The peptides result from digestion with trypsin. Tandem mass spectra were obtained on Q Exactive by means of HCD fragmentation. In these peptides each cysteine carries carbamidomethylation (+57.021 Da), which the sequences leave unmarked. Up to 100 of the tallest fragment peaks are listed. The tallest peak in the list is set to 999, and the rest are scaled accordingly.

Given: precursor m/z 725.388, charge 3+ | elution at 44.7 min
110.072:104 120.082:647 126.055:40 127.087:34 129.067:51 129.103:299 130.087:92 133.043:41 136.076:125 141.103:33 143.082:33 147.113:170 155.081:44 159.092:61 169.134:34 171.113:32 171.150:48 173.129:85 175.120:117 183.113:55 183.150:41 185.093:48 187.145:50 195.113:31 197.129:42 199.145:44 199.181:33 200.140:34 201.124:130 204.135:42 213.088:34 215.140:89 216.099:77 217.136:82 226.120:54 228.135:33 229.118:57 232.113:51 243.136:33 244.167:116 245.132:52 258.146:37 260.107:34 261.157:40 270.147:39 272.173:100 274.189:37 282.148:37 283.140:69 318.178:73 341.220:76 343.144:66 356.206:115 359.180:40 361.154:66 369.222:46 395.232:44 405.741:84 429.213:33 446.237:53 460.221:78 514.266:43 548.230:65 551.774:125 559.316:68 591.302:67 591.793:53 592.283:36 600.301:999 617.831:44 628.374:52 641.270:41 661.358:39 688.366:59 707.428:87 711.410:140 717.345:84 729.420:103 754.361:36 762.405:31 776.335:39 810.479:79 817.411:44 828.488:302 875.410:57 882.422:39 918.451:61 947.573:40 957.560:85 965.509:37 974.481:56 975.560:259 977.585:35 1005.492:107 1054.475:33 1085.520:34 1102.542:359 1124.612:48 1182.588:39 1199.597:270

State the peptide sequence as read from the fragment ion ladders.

Neutral precursor mass: 2173.142 Da, from m/z 725.388 at charge 3+.

The y series is read from the C-terminus and starts from water plus a proton (19.018):
y1 147.113: +128.095 = K
y2 261.157: +114.044 = N
y3 318.178: +57.021 = G
y4 446.237: +128.059 = Q
y5 559.316: +113.079 = L/I
y6 688.366: +129.050 = E
y7 817.411: +129.045 = E
y8 918.451: +101.040 = T
y9 1005.492: +87.041 = S
y10 1102.542: +97.050 = P
y11 1199.597: +97.055 = P
MH+ minus the last y ion: 974.55 = a gap (residues unknown)

b series, reading in from the N-terminus, initial value a proton (1.007):
b? 628.374: +627.367 = a gap (residues unknown)
b? 729.420: +101.046 = T
b? 828.488: +99.068 = V
b? 975.560: +147.072 = F

From these steps alone: [gap 627.367]TVFPPSTEELQGNK. I and L are not distinguished.

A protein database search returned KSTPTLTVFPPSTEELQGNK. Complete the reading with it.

627.367: KSTPTL, 627.359 by calculation
The peptide's calculated mass is 2173.127 Da.

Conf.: secure
Peak labels: 120.082 -> Imm-F, 129.103 -> y1-18, 130.087 -> y1-17, 147.113 -> y1, 159.092 -> b3^2, 173.129 -> int TV-28, 183.113 -> int TV-18, 185.093 -> int PS, 187.145 -> int TL-28, 195.113 -> int PP, 197.129 -> int TL-18, 201.124 -> int TV, 215.140 -> int TL, 243.136 -> int EL, 258.146 -> b5^2, 261.157 -> y2, 282.148 -> int PPS, 318.178 -> y3, 356.206 -> b7-18^2, 405.741 -> b8-18^2, 429.213 -> y4-17, 446.237 -> y4, 551.774 -> y10^2, 559.316 -> y5, 591.302 -> y11-18^2, 591.793 -> y11-17^2, 600.301 -> y11^2, 628.374 -> b6, 688.366 -> y6, 711.410 -> b7-18, 729.420 -> b7, 810.479 -> b8-18, 817.411 -> y7, 828.488 -> b8, 918.451 -> y8, 975.560 -> b9, 1005.492 -> y9, 1085.520 -> y10-17, 1102.542 -> y10, 1199.597 -> y11